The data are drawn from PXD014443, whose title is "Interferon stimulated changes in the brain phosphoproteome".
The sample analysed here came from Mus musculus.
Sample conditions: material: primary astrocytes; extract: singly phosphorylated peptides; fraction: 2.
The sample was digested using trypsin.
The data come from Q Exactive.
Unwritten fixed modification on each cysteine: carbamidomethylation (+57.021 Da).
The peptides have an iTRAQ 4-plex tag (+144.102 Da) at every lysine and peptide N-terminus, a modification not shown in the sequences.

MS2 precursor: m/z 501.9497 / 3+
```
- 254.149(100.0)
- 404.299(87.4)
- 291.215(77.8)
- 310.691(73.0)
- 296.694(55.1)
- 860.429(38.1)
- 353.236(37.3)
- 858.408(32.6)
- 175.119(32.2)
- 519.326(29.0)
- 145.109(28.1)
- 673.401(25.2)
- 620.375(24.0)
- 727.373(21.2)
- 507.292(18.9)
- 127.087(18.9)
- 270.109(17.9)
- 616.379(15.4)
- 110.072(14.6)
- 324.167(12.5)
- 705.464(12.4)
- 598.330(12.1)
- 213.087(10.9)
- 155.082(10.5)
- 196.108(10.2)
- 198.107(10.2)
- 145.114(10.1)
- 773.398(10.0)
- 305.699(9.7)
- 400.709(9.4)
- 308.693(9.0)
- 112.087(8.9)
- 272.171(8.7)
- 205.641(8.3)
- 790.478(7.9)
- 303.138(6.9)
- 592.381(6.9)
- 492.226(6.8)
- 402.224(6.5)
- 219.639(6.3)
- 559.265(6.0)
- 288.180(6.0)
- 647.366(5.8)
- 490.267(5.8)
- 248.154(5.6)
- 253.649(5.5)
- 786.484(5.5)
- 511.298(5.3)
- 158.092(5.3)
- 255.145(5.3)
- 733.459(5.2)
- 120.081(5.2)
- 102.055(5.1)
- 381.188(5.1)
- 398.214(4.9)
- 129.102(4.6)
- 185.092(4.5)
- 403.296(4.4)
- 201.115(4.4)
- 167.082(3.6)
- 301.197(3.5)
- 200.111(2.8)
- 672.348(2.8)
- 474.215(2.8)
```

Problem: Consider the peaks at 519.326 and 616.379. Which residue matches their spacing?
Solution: With a residue mass of 97.053, proline (P) matches the gap of 97.053.

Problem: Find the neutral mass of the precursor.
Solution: 1502.827 Da. Working: subtract the proton mass 1.00728 from the m/z, then multiply by 3.

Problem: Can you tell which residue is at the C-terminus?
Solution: Lysine, written K.

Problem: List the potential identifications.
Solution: RHS[Phospho]LIGPDIK, probability 0.99

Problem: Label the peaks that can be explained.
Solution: 291.215 (y1), 404.299 (y2), 519.326 (y3), 616.379 (y4), 308.693 (y4++), 673.401 (y5), 786.484 (y6), 219.639 (b2++), 303.138 (b3++), 507.292 (b3-H3PO4), 254.149 (b3-H3PO4++), 620.375 (b4-H3PO4), 310.691 (b4-H3PO4++), 733.459 (b5-H3PO4), 790.478 (b6-H3PO4), 127.087 (GP-CO internal), 155.082 (GP internal), 185.092 (PD-CO internal), 213.087 (PD internal), 270.109 (GPD internal), 110.072 (Imm-H), 112.087 (Imm-R-NH3), 145.109 (whole tag)